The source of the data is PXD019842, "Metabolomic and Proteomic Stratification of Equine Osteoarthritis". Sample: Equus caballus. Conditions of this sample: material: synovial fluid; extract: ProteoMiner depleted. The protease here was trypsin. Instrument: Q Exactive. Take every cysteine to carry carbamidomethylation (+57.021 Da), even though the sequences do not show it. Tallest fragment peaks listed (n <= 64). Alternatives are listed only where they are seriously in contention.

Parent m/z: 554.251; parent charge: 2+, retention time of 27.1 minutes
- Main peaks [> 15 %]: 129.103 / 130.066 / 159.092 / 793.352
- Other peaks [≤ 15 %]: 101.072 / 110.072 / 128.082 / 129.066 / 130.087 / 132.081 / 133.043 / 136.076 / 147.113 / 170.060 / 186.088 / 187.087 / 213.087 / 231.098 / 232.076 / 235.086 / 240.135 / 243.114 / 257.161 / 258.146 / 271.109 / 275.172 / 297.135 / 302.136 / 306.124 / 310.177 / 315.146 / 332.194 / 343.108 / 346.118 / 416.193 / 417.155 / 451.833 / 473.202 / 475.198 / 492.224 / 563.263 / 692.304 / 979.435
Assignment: GAWTEACGQK, 99%
Molecular formula: C46H70N14O16S; Backbone bonds with an ion: 8 of 9; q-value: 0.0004; Protein match: 10-formyltetrahydrofolate dehydrogenase (ALDH1L1, H9H007); Organism: Equus caballus; Measured neutral mass: 1106.487 Da
Assignments: a2+ at 101.072; b2+ at 129.066; y1-H2O+ at 129.103; y1-NH3+ at 130.087; immonium C(cam) at 133.043; y1+ at 147.113; immonium W at 159.092; int. GQ at 186.088; int. TE-H2O at 213.087; int. TE at 231.098; int. AC at 232.076; y2-H2O+ at 257.161; y2-NH3+ at 258.146; y2+ at 275.172; b3-H2O+ at 297.135; int. TEA at 302.136; b3+ at 315.146; y3+ at 332.194; int. CGQ at 346.118; b4+ at 416.193; int. ACGQ at 417.155; y4-NH3+ at 475.198; y4+ at 492.224; y5+ at 563.263; y6+ at 692.304; y7+ at 793.352; y8+ at 979.435